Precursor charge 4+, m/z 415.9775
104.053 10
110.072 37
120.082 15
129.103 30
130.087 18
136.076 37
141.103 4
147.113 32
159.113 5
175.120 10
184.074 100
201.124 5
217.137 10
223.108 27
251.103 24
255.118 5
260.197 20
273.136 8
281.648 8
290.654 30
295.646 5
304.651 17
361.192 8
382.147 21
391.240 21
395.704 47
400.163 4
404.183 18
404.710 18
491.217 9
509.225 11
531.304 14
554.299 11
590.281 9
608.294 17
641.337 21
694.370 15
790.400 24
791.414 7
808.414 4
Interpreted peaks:
imm M: 104.053
imm H: 110.072
imm F: 120.082
y1-H2O: 129.103
y1-NH3: 130.087
imm Y: 136.076
y1: 147.113
int LS: 201.124
int SY-CO: 223.108
int SY: 251.103
b4 2+: 255.118
y2: 260.197
b5-H2O 2+: 295.646
b5 2+: 304.651
b6 2+: 361.192
y3: 391.240
b7-H2O 2+: 395.704
b3-H2O: 404.183
b7 2+: 404.710
b4-H2O: 491.217
b4: 509.225
y4: 554.299
b5-H2O: 590.281
b5: 608.294
y5: 641.337
b7-H2O: 790.400
b7: 808.414
Sequence: HFHSVLSVLSYMLK
Match confidence: 99%
Modified residues: none
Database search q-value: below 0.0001
From protein: inositol-3-phosphate synthase (inl, Q1K6Y9)
Protein positions: 480-493
Species: Neurospora crassa
Neutral mass: 1659.881 Da

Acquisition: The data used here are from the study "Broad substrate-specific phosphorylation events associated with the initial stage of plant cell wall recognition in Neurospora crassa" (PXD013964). Sample organism: Neurospora crassa. Recorded for this sample: strain: FGSC 2489; genotype: wild type; medium: Vogel's salts, pre-grown on 2% sucrose; treatment: D-xylose; dose: 2 mM; time: 2 minute. Digestion enzyme: trypsin. Mass spectrometer: Q Exactive.